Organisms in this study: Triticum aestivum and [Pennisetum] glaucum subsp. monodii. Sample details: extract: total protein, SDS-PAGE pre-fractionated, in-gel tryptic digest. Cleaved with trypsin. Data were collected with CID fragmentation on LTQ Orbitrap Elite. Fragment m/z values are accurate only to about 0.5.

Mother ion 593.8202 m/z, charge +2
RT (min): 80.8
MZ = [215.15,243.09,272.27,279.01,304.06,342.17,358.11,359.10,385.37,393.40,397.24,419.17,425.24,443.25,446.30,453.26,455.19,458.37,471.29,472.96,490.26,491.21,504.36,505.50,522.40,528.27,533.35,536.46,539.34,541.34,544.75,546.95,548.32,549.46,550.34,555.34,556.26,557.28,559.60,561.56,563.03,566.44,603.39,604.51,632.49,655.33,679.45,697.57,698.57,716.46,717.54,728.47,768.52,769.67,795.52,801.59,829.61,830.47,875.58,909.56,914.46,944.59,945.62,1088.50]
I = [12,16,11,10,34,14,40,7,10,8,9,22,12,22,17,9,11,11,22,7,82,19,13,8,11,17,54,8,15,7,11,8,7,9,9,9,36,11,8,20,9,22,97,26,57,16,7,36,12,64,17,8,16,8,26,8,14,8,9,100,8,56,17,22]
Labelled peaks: 304.06 = y2+, 419.17 = y3+, 490.26 = y4+, 603.39 = y5+, 716.46 = y6+, 829.61 = y7+, 944.59 = y8+, 472.96 = y8++, 243.09 = b2+, 358.11 = b3+, 471.29 = b4+, 697.57 = b6+, 768.52 = b7+, 453.26 = b4-H2O+, 566.44 = b5-H2O+, 679.45 = b6-H2O+, 215.15 = a2+, 443.25 = a4+, 359.10 = b3+ 13C, 491.21 = y4+ 13C, 604.51 = y5+ 13C, 698.57 = b6+ 13C, 717.54 = y6+ 13C, 769.67 = b7+ 13C, 830.47 = y7+ 13C, 945.62 = y8+ 13C
Peptide candidates:
1. LEDLLLADER (prob. 0.99)
PTMs: none | Molecular formula: C51H87N13O19 | Theoretical neutral mass: 1185.6241 Da | Intensity explained: 52% | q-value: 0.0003 | Observed mass: 1185.626 Da